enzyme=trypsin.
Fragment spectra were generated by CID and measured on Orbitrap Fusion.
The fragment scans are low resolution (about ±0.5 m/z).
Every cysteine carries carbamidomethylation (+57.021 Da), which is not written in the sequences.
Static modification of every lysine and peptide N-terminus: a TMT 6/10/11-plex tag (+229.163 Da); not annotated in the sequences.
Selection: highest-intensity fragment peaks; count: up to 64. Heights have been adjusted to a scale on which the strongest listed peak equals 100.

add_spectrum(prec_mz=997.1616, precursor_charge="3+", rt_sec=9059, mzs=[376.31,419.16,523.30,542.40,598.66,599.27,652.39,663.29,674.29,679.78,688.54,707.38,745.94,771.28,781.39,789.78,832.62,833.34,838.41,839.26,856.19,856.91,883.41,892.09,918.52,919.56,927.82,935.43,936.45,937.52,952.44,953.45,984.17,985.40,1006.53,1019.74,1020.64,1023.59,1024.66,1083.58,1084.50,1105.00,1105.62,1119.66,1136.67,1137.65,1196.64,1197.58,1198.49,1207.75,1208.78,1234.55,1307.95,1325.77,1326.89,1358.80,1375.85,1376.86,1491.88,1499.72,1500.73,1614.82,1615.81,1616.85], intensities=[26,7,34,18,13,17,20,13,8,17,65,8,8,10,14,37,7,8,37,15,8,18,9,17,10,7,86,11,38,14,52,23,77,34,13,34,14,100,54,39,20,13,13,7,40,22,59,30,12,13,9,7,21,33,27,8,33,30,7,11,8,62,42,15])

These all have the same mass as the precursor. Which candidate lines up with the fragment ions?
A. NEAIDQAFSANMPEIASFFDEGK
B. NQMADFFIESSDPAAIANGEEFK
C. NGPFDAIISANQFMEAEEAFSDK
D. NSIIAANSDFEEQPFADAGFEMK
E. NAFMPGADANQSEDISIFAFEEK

Choice B, NQMADFFIESSDPAAIANGEEFK. b and y ion matches: 2 for A, 21 for B, 2 for C, 2 for D and 4 for E.

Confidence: very high
Peak labels: y1 +K at 376.31; y2 +F at 523.30; y3 +E at 652.39; y4 +E at 781.39; y5 +G at 838.41; y6 +N at 952.44; y7 +A at 1023.59; y8 +I at 1136.67; y9 +A at 1207.75; y11 +PA at 1375.85; y11²⁺ at 688.54; y12²⁺ +D at 745.94; y13²⁺ +S at 789.78; y14²⁺ +S at 833.34; b4 at 674.29; b6 +DF at 936.45; b7 +F at 1083.58; b7²⁺ at 542.40; b8 +I at 1196.64; b9 +E at 1325.77; b11 +SS at 1499.72; b12 +D at 1614.82; b14²⁺ +PA at 892.09; b15²⁺ +A at 927.82; b16²⁺ +I at 984.17; b17²⁺ +A at 1019.74; b19²⁺ +NG at 1105.00; b21²⁺ +EE at 1234.55; b22²⁺ +F at 1307.95; y6-NH3 at 935.43; y7-NH3 at 1006.53; y8-NH3 at 1119.66; y11-NH3 at 1358.80; b6-H2O or b15-H2O²⁺ at 918.52; y5 isotope at 839.26; b6 isotope at 937.52; y6 isotope at 953.45; y7 isotope at 1024.66; b7 isotope at 1084.50; y8 isotope at 1137.65; b8 isotope at 1197.58; y9 isotope at 1208.78; b9 isotope at 1326.89; y11 isotope at 1376.86; b11 isotope at 1500.73; b12 isotope at 1615.81